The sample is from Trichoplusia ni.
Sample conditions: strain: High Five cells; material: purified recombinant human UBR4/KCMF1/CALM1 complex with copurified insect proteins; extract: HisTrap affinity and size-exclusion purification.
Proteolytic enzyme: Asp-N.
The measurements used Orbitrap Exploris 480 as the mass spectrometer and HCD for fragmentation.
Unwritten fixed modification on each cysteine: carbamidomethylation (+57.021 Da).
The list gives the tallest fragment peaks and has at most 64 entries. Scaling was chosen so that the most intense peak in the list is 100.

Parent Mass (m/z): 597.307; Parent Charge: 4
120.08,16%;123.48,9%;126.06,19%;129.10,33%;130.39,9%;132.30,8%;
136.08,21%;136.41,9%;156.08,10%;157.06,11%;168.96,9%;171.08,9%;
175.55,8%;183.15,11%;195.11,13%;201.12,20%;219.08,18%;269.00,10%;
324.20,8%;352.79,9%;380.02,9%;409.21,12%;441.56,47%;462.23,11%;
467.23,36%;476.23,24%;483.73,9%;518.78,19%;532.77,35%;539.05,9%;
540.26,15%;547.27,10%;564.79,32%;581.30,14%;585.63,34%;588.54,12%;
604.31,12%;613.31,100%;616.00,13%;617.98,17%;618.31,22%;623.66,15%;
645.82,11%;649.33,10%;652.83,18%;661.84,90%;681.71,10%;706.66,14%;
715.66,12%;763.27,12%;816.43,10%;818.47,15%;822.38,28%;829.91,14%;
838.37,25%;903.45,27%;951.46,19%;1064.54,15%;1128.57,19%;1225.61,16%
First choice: DMCRFKLLPPPQPDRSVSDK (prob. 90%)
Modified residues: only the fixed ones
Cleavages seen: 6 of 19
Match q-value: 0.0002
Protein match: HECT-type E3 ubiquitin transferase (LOC113492745, A0A7E5VD20)
Organism: Trichoplusia ni
Neutral mass: 2385.199 Da
Residues whose order the peaks leave open: D1-K6, P11-Q12, P13-K20
Annotation:
613.31	y11 2+
661.84	y12 2+
441.56	y12 3+
467.23	b7-H2O 2+
532.77	b8 2+
129.10	y1-H2O
564.79	y10 2+
903.45	y8
838.37	b6
476.23	b7 2+
1128.57	y10
951.46	b7
219.08	a2
652.83	y12-H2O 2+
120.08	imm F
1225.61	y11
1064.54	b8
581.30	b9 2+
195.11	internal PP
409.21	y11 3+
604.31	y11-H2O 2+